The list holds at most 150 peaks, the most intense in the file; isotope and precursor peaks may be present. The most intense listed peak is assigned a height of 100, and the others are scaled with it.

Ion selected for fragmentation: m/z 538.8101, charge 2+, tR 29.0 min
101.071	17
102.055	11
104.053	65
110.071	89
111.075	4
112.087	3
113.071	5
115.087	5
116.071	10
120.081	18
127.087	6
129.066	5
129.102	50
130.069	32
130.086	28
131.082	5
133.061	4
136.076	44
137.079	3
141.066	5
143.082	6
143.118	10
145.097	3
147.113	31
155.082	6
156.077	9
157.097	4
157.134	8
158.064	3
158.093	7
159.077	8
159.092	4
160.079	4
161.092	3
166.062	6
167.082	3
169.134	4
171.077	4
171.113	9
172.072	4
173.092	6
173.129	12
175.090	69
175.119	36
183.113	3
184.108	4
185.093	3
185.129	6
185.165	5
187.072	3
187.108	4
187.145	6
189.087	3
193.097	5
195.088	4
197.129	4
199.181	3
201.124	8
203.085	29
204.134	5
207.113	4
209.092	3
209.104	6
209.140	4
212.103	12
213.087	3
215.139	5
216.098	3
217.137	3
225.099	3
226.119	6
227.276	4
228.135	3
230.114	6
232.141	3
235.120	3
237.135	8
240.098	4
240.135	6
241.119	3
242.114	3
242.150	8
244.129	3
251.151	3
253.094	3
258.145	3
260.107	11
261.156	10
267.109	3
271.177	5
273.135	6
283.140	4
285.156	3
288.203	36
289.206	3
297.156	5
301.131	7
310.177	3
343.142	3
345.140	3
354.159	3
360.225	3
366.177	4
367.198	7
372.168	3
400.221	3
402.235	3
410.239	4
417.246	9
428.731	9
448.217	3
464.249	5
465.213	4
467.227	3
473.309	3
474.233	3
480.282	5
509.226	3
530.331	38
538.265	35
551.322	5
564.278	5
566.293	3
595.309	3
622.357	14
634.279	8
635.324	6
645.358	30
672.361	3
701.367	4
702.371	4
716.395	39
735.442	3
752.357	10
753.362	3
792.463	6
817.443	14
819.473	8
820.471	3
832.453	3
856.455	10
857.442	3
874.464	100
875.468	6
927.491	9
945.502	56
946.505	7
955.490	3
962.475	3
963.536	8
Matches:
  IGNGIAIPHGK | toss-up
Precursor neutral mass: 1075.606 Da
Marked peaks:
110.071 Imm-H
111.075 Imm-H isotope
129.102 y1-H2O
130.086 y1-NH3
143.118 a2
147.113 y1
171.113 b2
187.108 y2-NH3
204.134 y2
285.156 b3
428.731 b9-NH3++
551.322 y5
622.357 y6
735.442 y7
792.463 y8
856.455 b9-NH3
963.536 y10

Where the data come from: The digesting enzyme was trypsin. Peptide fragmentation: HCD.